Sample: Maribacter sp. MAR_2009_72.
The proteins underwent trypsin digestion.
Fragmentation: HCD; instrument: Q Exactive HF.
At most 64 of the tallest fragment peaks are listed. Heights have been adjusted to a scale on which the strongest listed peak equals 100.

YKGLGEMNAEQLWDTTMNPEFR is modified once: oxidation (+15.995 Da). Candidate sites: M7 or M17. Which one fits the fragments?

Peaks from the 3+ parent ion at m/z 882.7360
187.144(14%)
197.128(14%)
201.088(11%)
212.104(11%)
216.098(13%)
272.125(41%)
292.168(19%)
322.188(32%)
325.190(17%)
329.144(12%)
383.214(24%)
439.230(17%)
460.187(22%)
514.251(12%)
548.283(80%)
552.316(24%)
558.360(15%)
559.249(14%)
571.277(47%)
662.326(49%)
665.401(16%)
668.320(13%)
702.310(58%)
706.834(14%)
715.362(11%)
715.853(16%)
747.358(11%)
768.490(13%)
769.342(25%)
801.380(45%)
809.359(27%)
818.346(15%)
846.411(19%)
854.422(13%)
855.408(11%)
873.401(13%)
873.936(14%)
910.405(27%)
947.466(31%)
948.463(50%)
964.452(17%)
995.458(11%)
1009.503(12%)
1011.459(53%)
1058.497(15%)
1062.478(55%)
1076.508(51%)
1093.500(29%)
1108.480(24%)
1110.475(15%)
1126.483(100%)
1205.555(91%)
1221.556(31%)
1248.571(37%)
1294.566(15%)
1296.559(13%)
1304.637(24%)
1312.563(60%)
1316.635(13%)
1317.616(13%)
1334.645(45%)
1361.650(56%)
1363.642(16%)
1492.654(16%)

The site is M17: YKGLGEMNAEQLWDTTM[Oxidation]NPEFR. The observation of y8 at 1011.459, y9 at 1126.483 and y10 at 1312.563 is consistent with M17 and inconsistent with M7.

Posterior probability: 99%
Fragment annotation: 292.17 (b2), 322.19 (y2), 329.14 (internal-AEQ), 548.28 (y4), 662.33 (y5), 809.36 (y6), 846.41 (y7-CH4SO), 910.41 (y7), 964.45 (b9), 1011.46 (y8), 1062.48 (y9-CH4SO), 1093.50 (b10), 1108.48 (y9-H2O), 1126.48 (y9), 1221.56 (b11), 1248.57 (y10-CH4SO), 1294.57 (y10-H2O), 1312.56 (y10), 1316.64 (b12-H2O), 1317.62 (b12-NH3), 1334.65 (b12)
Looks chimeric with: AAEMGVEQFVMGMAHR (2+), giving 272.13 (b3), 383.21 (y3), 460.19 (b5), 571.28 (y5), 1076.51 (y9), 1205.56 (y10), 1361.65 (y12)